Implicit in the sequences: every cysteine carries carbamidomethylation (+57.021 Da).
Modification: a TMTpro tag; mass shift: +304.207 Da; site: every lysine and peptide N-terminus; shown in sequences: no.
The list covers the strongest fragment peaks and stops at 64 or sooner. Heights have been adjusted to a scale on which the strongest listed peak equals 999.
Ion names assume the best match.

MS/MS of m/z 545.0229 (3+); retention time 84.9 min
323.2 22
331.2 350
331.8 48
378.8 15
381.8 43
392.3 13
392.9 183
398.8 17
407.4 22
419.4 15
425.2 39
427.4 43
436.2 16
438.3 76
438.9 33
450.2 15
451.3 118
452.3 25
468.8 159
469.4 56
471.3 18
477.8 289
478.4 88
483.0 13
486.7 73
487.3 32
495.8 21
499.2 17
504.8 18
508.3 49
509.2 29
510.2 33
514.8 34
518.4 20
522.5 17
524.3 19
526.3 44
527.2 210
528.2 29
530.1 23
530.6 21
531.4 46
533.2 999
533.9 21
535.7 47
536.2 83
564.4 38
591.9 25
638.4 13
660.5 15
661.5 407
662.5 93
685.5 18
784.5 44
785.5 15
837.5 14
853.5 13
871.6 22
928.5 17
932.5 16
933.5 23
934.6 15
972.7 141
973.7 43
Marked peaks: 331.2 -> y3^2, 381.8 -> y4^2, 392.9 -> b5^2, 425.2 -> y5^2, 427.4 -> b6-H2O^2, 451.3 -> y1, 452.3 -> y1 iso1, 477.8 -> b7-H2O^2, 531.4 -> b2, 564.4 -> y2, 661.5 -> y3, 662.5 -> y3 iso1, 784.5 -> b5, 785.5 -> b5 iso1, 871.6 -> b6, 972.7 -> b7, 973.7 -> b7 iso1
Call: LLPGVSTPLK
ID confidence: confident, 99%
Next best: nothing close
Mods: only the fixed ones
Formula: C64[13C]14H135N13[15N]4O19
Calculated mass: 1632.0471 Da
Share of listed intensity explained: 42%
Bonds covered: 6 of 9
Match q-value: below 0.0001
Source protein: 3-isopropylmalate dehydrogenase (leuB, A0A291QGM3)
Protein's organism: Streptomyces formicae

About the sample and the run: The sample was taken from Streptomyces formicae. The sample: material: whole-cell biomass; medium: SFM agar; time: 5 days growth. Digestion protease: trypsin. Mass spectrometer: Orbitrap Eclipse. Fragmentation method: CID. Fragment tolerance: 0.5 m/z.